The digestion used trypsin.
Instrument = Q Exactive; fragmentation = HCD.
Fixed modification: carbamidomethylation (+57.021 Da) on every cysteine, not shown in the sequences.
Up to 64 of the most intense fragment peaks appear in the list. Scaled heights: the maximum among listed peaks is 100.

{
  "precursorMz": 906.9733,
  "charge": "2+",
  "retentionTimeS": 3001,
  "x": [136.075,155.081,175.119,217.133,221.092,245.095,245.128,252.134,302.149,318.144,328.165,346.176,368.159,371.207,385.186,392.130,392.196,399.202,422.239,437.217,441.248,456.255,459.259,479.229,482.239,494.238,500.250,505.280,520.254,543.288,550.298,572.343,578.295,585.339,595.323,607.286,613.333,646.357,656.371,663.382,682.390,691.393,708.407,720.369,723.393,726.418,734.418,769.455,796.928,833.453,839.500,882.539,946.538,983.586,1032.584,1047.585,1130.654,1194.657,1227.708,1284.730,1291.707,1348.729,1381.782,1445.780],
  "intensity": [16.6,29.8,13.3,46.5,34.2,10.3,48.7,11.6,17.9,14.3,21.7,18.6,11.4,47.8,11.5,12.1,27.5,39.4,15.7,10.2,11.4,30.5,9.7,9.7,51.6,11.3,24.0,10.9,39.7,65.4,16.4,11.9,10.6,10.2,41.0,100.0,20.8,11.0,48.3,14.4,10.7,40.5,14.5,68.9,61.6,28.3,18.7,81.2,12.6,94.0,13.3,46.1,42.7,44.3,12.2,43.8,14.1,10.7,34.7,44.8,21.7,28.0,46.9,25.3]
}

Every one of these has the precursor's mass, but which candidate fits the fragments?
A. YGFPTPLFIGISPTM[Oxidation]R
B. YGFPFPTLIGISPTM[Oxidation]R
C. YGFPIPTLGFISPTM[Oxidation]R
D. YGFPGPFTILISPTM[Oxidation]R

Candidate D.

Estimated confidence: secure
Fragment annotation: y1 = 175.119, y4 = 520.254, y5 = 607.286, y6 = 720.369, y7 = 833.453, y8 = 946.538, y9 = 1047.585, y10 = 1194.657, y11 = 1291.707, y11^2 = 646.357, y12 = 1348.729, y13 = 1445.780, y13^2 = 723.393, y14^2 = 796.928, b2 = 221.092, b3 = 368.159, y4-CH4SO = 456.255, y5-CH4SO = 543.288, y6-CH4SO = 656.371, y7-CH4SO = 769.455, y8-CH4SO = 882.539, y9-CH4SO = 983.586, y10-CH4SO = 1130.654, y11-CH4SO = 1227.708, y12-CH4SO = 1284.730, y13-CH4SO = 1381.782, y13-CH4SO^2 = 691.393, int(PGP) = 252.134, int(GFP) = 302.149, int(PFT-H2O) = 328.165, int(PFT) = 346.176, int(FPGP) = 399.202, int(PFTI) = 459.259, int(PGPFT) = 500.250, int(PFTIL) = 572.343, int(PGPFTI) = 613.333, imm(Y) = 136.075